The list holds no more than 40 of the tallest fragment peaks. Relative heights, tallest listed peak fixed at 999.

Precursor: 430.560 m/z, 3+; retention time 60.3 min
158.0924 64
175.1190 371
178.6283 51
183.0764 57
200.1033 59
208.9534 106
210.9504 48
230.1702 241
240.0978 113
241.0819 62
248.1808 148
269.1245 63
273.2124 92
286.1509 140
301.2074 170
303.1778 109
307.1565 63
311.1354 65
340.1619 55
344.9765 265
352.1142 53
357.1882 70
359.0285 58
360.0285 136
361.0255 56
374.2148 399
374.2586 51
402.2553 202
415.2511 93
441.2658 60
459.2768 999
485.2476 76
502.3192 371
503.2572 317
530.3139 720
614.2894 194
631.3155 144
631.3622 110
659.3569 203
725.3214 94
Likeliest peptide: (tmt)-ATGAEQEAQR, 0.99
Share of listed intensity explained: 77%
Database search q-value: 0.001
Residues whose order the peaks leave open: none
Peak labels: 175.12 y1+, 303.18 y2+, 374.21 y3+, 503.26 y4+, 631.32 y5+, 301.21 b1+, 402.26 b2+, 459.28 b3+, 530.31 b4+, 659.36 b5+, 158.09 y1-NH3+, 286.15 y2-NH3+, 357.19 y3-NH3+, 485.25 y4-H2O+, 614.29 y5-NH3+, 307.16 y5-H2O++, 441.27 b3-H2O+, 273.21 a1+, 374.26 a2+, 502.32 a4+, 631.36 a5+, 200.10 AQ internal, 230.17 intact tag

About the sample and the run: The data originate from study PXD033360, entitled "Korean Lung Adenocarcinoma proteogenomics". Sample origin: Homo sapiens. Recorded for this sample: material: lung tissue; clinical group: never-smoker lung adenocarcinoma without EGFR or ALK alteration; extract: tryptic peptides, high-pH reversed-phase fraction, global proteome; fraction: 5. Digestion: trypsin. The measurements used Q Exactive as the mass spectrometer and HCD for fragmentation.